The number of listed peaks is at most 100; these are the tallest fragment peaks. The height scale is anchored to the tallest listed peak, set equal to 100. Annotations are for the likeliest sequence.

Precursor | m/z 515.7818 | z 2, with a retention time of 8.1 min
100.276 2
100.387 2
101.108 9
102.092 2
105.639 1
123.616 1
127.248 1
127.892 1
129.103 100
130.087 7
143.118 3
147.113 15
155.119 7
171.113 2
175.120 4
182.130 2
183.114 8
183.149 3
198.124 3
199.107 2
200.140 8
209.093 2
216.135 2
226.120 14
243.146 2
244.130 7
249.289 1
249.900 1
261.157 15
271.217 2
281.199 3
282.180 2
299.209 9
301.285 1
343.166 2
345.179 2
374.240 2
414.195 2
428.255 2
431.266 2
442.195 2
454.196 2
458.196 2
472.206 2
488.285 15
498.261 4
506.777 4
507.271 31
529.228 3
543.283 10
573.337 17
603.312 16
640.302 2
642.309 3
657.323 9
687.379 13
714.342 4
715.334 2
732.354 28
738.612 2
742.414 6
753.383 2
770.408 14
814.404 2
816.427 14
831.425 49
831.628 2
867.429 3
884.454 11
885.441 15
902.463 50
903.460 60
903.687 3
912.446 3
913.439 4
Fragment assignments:
ion	m/z
y1	147.113
y2	261.157
y3	374.240
y4	431.266
y5	488.285
y6	603.312
y7	732.354
y8	831.425
y9	902.463
b2	200.140
b3	299.209
b4	428.255
b5	543.283
b7	657.323
b8	770.408
b9	884.454
y1-H2O	129.103
y1-NH3	130.087
y2-H2O	243.146
y2-NH3	244.130
y7-H2O	714.342
y7-NH3	715.334
y8-NH3	814.404
y9-NH3	885.441
b2-H2O	182.130
b2-NH3	183.114
b3-H2O	281.199
b3-NH3	282.180
b7-NH3	640.302
b8-NH3	753.383
b9-NH3	867.429
a1	101.108
a3	271.217
a8	742.414
prec-H2O 2+	506.777
prec-NH3 2+	507.271
internal AV-CO	143.118
internal AV	171.113
internal DGGL	343.166
First choice: KAVEDGGLNK, almost certain
Calculated mass: 1029.5455 Da; Error: +3.5 ppm; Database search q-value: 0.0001; From protein: 4Fe-4S dicluster domain-containing protein (GFC01_12465, A0A6N7ISM0); Position in protein: 80-89; Observed mass: 1029.549 Da; Stretches of unproven order: none

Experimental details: The sample analysed here came from Desulfofundulus sp. TPOSR. Sample conditions: strain: TPOSR (DSM 110707); genome: GCF_011393055.1; material: cells; treatment: lactate (20 mM) as electron donor; time: mid-exponential phase. Proteolysis was carried out with trypsin. The measurements used Orbitrap Exploris 480 as the mass spectrometer and HCD for fragmentation.